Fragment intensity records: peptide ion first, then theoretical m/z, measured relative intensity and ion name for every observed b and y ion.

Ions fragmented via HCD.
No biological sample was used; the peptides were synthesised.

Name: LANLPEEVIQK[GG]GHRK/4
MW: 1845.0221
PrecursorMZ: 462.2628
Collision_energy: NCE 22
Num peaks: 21
147.113 2 y1
185.128 20 b2
299.171 17 b3
327.530 1 y7³⁺
360.553 6 y8³⁺
412.255 13 b4
434.249 6 y6²⁺
478.932 65 y11³⁺
490.791 32 y7²⁺
509.308 3 b5
516.627 12 y12³⁺
540.325 27 y8²⁺
554.641 18 y13³⁺
578.320 17 y14³⁺
604.847 28 y9²⁺
638.351 4 b6
669.368 11 y10²⁺
717.894 100 y11²⁺
767.393 8 b7
774.436 9 y12²⁺
866.462 2 b8

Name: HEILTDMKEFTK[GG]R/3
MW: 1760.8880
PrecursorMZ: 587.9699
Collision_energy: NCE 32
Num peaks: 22
175.119 30 y1
267.109 38 b2
380.193 21 b3
417.257 9 y2
461.759 18 y6²⁺
493.277 14 b4
518.305 23 y3
527.279 35 y7²⁺
549.268 6 b9²⁺
622.803 7 b10²⁺
635.316 14 y9²⁺
665.373 63 y4
673.326 6 b11²⁺
691.858 9 y10²⁺
709.352 56 b6
748.401 45 y11²⁺
794.416 100 y5
812.922 21 y12²⁺
840.392 22 b7
922.510 19 y6
1053.551 8 y7
1269.626 6 y9

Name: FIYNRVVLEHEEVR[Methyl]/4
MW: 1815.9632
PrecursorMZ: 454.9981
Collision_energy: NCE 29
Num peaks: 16
189.135 6 y1
261.160 4 b2
288.203 7 y2
342.177 18 y5²⁺
406.698 3 y6²⁺
417.246 8 y3
463.241 2 y7²⁺
465.256 4 y11³⁺
519.611 100 y12³⁺
546.288 18 y4
557.306 32 y13³⁺
683.347 9 y5
697.381 3 y11²⁺
778.913 3 y12²⁺
812.390 5 y6
925.474 2 y7

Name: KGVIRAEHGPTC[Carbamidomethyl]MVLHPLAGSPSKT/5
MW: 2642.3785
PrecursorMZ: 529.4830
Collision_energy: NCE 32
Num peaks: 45
120.066 25 y1
216.626 21 y4²⁺
248.160 36 y2
297.843 14 b8³⁺
316.851 11 b9³⁺
335.193 11 y3
349.202 7 b10³⁺
377.732 7 b7²⁺
382.884 18 b11³⁺
429.240 79 y9²⁺
432.245 71 y4
436.228 25 b12³⁺
446.262 39 b8²⁺
474.772 100 b9²⁺
479.908 7 b13³⁺
497.769 14 y10²⁺
512.931 7 b14³⁺
519.277 18 y5
565.957 4 y16³⁺
573.823 32 b11²⁺
576.299 32 y6
584.964 7 y17³⁺
596.312 43 b16³⁺
603.846 21 y12²⁺
628.663 7 b17³⁺
647.336 75 y7
653.838 32 b12²⁺
666.357 21 b18³⁺
669.366 25 y13²⁺
690.036 29 b19³⁺
697.343 7 y20³⁺
709.043 43 b20³⁺
719.358 46 b13²⁺
738.054 32 b21³⁺
749.381 21 y14²⁺
754.457 7 b7
768.892 57 b14²⁺
770.405 7 b22³⁺
799.905 11 y15²⁺
825.434 54 b15²⁺
857.473 50 y9
891.516 11 b8
893.964 21 b16²⁺
948.537 7 b9
994.532 7 y10